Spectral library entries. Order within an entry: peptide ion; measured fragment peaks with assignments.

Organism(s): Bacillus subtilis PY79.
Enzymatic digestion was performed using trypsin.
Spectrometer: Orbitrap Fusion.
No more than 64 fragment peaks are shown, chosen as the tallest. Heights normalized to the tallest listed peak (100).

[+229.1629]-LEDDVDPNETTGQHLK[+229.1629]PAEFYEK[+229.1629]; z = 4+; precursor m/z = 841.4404
110.072[11.9] = imm(H)
120.081[2.9] = imm(F)
136.076[5.8] = imm(Y)
176.160[5.1]
178.234[4.7]
188.160[4.1]
212.104[11.0] = internal PN
213.088[2.3] = internal DP
230.171[52.5] = whole tag
248.182[4.7]
259.269[99.8]
313.245[2.6]
315.260[6.3] = a1
333.156[2.6]
341.147[5.3] = internal PNE
343.255[6.5] = b1
376.277[23.2] = y1
386.262[6.2]
471.351[3.6] = internal LK[+229.1629]
472.298[6.0] = b2
475.345[3.1]
499.346[2.5]
505.320[10.7] = y2
532.377[6.3]
586.378[4.3]
587.326[13.5] = b3
603.406[4.1]
606.368[3.1]
608.410[3.2] = internal HLK[+229.1629]
668.382[10.7] = y3
702.353[53.5] = b4
719.450[3.2]
773.426[2.2] = a5
793.490[2.9]
801.422[13.2] = b5
815.457[11.4] = y4
826.437[2.7]
877.454[3.3]
894.539[3.5]
898.437[3.2] = b6-H2O
916.449[100.0] = b6
944.495[5.6] = y5
976.522[2.9]
1015.531[4.6] = y6
1094.573[2.3] = y7-H2O
1112.585[49.6] = y7
1127.544[4.9] = b8
1256.586[4.8] = b9
1311.716[6.2]
1469.861[26.0]
1523.810[4.7]
1582.929[16.4] = y9
1617.842[7.3]
1681.946[33.5]
1719.987[16.1] = y10
1875.862[3.8]
1905.067[7.6] = y12
1989.882[4.3]
2006.115[9.1] = y13
2107.159[6.5] = y14
2235.203[3.6]
2347.101[4.0]
2364.132[7.3]
2504.243[8.9]
Probability: 99%